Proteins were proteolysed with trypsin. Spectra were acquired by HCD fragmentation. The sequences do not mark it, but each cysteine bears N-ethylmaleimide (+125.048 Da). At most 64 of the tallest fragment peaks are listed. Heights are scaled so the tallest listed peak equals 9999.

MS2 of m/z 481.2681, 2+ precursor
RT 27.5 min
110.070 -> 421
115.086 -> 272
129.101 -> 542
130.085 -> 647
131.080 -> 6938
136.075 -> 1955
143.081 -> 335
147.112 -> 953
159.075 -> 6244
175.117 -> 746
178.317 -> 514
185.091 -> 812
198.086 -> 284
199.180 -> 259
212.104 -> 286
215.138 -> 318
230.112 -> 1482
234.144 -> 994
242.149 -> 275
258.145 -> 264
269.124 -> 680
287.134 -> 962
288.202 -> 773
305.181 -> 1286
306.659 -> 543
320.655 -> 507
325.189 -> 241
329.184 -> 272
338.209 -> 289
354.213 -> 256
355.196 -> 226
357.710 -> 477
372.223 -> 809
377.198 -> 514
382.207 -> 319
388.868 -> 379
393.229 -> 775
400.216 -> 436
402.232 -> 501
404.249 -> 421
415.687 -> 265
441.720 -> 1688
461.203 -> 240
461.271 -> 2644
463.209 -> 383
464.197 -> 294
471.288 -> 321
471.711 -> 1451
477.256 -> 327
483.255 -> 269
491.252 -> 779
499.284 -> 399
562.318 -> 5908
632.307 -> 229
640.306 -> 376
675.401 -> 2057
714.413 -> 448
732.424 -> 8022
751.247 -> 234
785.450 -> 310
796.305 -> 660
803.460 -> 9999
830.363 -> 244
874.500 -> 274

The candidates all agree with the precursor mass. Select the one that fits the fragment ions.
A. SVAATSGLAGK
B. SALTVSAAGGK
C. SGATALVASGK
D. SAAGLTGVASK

(D)
How many b and y ions match? 4 for A, 5 for B, 3 for C and 16 for D.

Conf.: 99%
Peak identities: {"803.460": "y9", "732.424": "y8", "131.080": "a2", "159.075": "b2", "562.318": "y6", "461.271": "y5", "675.401": "y7", "230.112": "b3", "305.181": "y3", "234.144": "y2", "287.134": "b4", "147.112": "y1", "372.223": "a5", "393.229": "y9-H2O++", "269.124": "b4-H2O", "130.085": "y1-NH3", "129.101": "y1-H2O", "402.232": "y9++", "357.710": "y8-H2O++", "714.413": "y8-H2O", "400.216": "b5", "404.249": "y4", "143.081": "internal AA", "382.207": "b5-H2O", "215.138": "internal LT", "785.450": "y9-H2O", "338.209": "y7++", "212.104": "b3-H2O", "242.149": "internal AGL", "874.500": "y10", "115.086": "internal AA-CO", "483.255": "b6-H2O", "258.145": "internal TGV"}